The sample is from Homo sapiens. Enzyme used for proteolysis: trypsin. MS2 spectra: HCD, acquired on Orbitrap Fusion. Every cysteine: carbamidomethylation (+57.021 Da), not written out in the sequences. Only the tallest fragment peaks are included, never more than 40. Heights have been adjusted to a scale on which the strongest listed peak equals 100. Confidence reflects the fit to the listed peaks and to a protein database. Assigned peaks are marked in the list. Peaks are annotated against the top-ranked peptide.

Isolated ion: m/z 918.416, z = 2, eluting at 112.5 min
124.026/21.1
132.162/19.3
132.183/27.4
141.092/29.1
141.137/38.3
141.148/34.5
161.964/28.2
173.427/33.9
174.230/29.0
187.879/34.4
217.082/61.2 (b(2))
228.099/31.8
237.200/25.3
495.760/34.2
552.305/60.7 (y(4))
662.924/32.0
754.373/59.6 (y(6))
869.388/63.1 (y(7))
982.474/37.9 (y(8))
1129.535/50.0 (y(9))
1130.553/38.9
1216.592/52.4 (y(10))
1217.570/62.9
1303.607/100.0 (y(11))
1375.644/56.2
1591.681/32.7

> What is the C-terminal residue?
R, arginine.

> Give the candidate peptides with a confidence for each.
1. TDASSASSFLDSDELER[Label:13C(6)] (prob. 99%)